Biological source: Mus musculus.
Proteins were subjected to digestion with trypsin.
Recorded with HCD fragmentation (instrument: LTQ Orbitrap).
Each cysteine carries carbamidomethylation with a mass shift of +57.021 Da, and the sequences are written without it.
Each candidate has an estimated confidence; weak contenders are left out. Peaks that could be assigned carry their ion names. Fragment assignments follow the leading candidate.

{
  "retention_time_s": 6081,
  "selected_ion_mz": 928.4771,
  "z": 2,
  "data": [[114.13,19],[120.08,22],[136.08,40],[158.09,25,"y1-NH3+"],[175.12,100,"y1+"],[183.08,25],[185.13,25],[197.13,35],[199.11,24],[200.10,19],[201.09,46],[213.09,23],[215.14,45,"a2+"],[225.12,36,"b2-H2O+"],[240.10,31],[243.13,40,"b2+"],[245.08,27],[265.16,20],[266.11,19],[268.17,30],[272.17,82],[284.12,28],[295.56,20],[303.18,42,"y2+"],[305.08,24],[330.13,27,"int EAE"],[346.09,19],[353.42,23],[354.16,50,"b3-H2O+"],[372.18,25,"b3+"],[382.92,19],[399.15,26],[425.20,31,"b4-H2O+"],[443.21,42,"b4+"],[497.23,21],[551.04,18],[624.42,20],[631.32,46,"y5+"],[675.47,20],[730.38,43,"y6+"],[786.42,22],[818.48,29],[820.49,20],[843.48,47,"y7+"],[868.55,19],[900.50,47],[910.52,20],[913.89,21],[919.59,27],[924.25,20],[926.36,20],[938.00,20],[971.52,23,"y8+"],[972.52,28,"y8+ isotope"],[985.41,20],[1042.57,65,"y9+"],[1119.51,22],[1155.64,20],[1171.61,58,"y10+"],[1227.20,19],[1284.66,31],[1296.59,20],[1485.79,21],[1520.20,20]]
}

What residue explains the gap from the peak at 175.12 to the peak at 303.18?
Observed 128.06, residue mass 128.06, matched to glutamine (Q).

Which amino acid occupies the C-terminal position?
Arginine (R)

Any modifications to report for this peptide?
No, none.

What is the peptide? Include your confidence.
1) ELEAELEAQLVQAEQR (prob. 0.99)

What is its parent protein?
Nuclear distribution protein nudE-like 1 (Ndel1, Q9ERR1), residues 46 to 61.

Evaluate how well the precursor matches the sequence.
The deviation from the calculated m/z of 928.4734 is +3.9 ppm.

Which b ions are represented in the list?
b2, b3 and b4.